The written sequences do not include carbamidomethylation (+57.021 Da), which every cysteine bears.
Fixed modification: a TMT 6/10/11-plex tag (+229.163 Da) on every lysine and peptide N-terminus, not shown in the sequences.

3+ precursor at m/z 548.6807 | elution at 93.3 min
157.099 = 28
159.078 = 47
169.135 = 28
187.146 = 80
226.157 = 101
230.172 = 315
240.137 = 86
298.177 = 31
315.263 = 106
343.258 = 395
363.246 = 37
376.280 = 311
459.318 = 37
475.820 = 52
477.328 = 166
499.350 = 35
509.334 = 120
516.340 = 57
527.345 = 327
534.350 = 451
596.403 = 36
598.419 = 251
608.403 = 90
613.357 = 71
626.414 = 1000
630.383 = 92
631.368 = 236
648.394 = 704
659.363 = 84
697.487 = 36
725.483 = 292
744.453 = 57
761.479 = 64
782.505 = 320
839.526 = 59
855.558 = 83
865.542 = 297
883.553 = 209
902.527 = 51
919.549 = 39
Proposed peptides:
1. LPSVVGTINGTK | near certain, 99%
Modified residues: only the fixed ones | Formula: C68[13C]8H132N16[15N]2O21 | Precursor error: +10.9 ppm | Bonds covered: 10 of 11 | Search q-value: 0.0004 | From protein: PEP-utilising protein mobile region (Dhaf_4241, B8FUH8) | Location: 528-539 | Order taken from the database: P2-S3
Ions assigned: internal VG (157.099), internal GT (159.078), cleaved tag (230.172), a1 (315.263), b1 (343.258), y1 (376.280), y2-18 (459.318), y2 (477.328), a3 (499.350), b3-18 (509.334), y3-18 (516.340), b3 (527.345), y3 (534.350), a4 (598.419), b4-18 (608.403), b4 (626.414), y4-18 (630.383), y4-17 (631.368), y4 (648.394), a5 (697.487), b5 (725.483), y5-17 (744.453), y5 (761.479), b6 (782.505), a7 (855.558), b7-18 (865.542), b7 (883.553), y7-17 (902.527), y7 (919.549)

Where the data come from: Organism(s): Desulfitobacterium hafniense DCB-2. Conditions of this sample: strain: DCB-2; material: cells; extract: OFF-Gel peptide fraction; fraction: 12. Enzyme used for proteolysis: trypsin. Fragmentation by HCD; spectra measured on Orbitrap Fusion Lumos.